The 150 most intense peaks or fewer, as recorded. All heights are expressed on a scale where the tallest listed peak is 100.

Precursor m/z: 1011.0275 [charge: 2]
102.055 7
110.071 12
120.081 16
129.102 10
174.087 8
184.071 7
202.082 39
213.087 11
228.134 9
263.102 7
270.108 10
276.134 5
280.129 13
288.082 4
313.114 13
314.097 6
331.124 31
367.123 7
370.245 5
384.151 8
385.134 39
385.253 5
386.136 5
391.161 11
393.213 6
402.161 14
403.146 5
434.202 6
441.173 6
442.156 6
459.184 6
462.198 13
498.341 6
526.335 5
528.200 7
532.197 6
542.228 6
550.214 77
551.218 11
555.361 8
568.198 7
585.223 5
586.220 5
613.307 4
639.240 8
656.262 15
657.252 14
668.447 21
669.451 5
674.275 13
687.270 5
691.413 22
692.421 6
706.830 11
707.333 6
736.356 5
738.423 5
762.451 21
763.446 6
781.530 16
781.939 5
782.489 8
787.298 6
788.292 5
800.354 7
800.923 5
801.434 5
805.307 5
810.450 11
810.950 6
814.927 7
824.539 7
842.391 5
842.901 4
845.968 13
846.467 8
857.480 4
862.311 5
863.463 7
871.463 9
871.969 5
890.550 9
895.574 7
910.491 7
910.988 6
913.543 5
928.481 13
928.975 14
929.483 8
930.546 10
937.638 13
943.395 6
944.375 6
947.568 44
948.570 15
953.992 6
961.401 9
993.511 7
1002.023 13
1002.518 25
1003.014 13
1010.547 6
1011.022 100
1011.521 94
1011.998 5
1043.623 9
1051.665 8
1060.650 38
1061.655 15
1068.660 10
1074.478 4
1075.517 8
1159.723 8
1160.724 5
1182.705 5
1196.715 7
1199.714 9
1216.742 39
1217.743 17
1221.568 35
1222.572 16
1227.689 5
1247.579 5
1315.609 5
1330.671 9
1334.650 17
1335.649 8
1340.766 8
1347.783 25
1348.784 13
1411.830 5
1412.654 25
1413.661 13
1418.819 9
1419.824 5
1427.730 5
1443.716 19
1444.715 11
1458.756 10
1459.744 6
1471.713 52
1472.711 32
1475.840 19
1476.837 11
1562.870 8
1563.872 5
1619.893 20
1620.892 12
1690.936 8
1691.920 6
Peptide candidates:
1. NSEAGSGAMGVLGKAKGLLNF | high
Modifications: none | Precursor error: -0.4 ppm | Share of listed intensity explained: 60% | Bond coverage: 17 of 20 | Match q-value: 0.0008 | Organism: Diaphorina citri | Measured neutral mass: 2020.040 Da
Peaks accounted for:
  102.055 Imm-E
  120.081 Imm-F
  174.087 a2
  184.071 b2-H2O
  202.082 b2
  228.134 internal-LN
  263.102 y2-NH3
  280.129 y2
  313.114 b3-H2O
  314.097 b3-NH3
  331.124 b3
  370.245 internal-LGKA
  384.151 b4-H2O
  385.134 b4-NH3
  385.253 internal-GKAK
  386.136 b4-NH3 isotope
  393.213 y3
  402.161 b4
  441.173 b5-H2O
  442.156 b5-NH3
  459.184 b5
  528.200 b6-H2O
  585.223 b7-H2O
  656.262 b8-H2O
  657.252 b8-NH3
  674.275 b8
  691.413 y6
  692.421 y6 isotope
  738.423 y15++
  762.451 y7
  781.939 y16++
  787.298 b9-H2O
  788.292 b9-NH3
  805.307 b9
  810.450 y17++
  810.950 y17++ isotope
  814.927 b18++
  845.968 y18++
  846.467 y18++ isotope
  871.463 b19++
  871.969 b19++ isotope
  890.550 y8
  910.491 y19++
  910.988 y19++ isotope
  928.481 b20++
  928.975 b20++ isotope
  929.483 b20++ 2nd isotope
  930.546 y9-NH3
  943.395 b11-H2O
  944.375 b11-NH3
  947.568 y9
  948.570 y9 isotope
  961.401 b11
  1002.023 precursor-H2O++
  1002.518 precursor-NH3++
  1003.014 precursor-NH3++ isotope
  1011.022 precursor++
  1011.521 precursor++ isotope
  1043.623 y10-NH3
  1060.650 y10
  1061.655 y10 isotope
  1159.723 y11
  1160.724 y11 isotope
  1199.714 y12-NH3
  1216.742 y12
  1217.743 y12 isotope
  1347.783 y13
  1348.784 y13 isotope
  1418.819 y14
  1419.824 y14 isotope
  1475.840 y15
  1476.837 y15 isotope
  1562.870 y16
  1563.872 y16 isotope
  1619.893 y17
  1620.892 y17 isotope
  1690.936 y18
Probably mixed in: DAFGAFPPRFDLHPDGDF, charge 2, m/z 1010.96; its peaks: b4 391.161, b5 462.198, y5 550.214, y6 687.270, y7 800.354, b11 1221.568, y11 1315.609, b12 1334.650, y12 1412.654, b13 1471.713

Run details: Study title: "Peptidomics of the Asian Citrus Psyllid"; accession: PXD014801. The biological source of the sample is Diaphorina citri. Keep in mind that nobody digested this sample with a protease before measuring it. Spectrometer: Orbitrap Fusion Lumos.